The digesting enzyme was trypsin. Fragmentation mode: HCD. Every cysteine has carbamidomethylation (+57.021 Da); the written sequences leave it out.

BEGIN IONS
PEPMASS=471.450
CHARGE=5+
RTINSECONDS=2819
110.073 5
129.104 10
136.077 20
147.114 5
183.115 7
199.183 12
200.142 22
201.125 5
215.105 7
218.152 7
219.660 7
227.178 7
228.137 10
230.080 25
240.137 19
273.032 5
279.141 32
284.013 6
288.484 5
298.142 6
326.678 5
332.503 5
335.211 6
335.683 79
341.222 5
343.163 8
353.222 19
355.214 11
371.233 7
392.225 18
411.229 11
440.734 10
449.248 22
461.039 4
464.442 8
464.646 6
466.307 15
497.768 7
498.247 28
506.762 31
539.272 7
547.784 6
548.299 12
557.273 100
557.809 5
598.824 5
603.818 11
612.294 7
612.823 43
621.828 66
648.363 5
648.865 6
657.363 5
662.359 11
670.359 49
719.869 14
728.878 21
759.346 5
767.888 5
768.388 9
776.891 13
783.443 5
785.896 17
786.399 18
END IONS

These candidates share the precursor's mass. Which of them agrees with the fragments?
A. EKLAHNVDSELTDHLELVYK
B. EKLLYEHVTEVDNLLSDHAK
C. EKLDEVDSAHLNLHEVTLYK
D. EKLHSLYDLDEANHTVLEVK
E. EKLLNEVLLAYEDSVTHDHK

B

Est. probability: 99%
Ion assignments: {"immonium H": 110.07, "y1-H2O": 129.10, "immonium Y": 136.08, "y1": 147.11, "int(LL-CO)": 199.18, "y2-H2O": 200.14, "y2-NH3": 201.13, "int(VD)": 215.11, "y2": 218.15, "int(LL)": 227.18, "int(NL)": 228.14, "int(DN)": 230.08, "b2-H2O": 240.14, "y5^2+": 279.14, "y6-H2O^2+": 326.68, "y6^2+": 335.68, "int(NLL)": 341.22, "int(DNL)": 343.16, "b3-H2O": 353.22, "y3": 355.21, "b3": 371.23, "y7^2+": 392.23, "y8-NH3^2+": 440.73, "y8^2+": 449.25, "b4-H2O": 466.31, "y9-NH3^2+": 498.25, "y9^2+": 506.76, "y10-NH3^2+": 547.78, "b9-H2O^2+": 548.30, "y5": 557.27, "b10-H2O^2+": 612.82, "b10^2+": 621.83, "b11-H2O^2+": 662.36, "y6": 670.36, "b12-H2O^2+": 719.87, "b12^2+": 728.88, "b13-H2O^2+": 776.89, "y7": 783.44, "b13^2+": 785.90, "b13^2+ M+1": 786.40}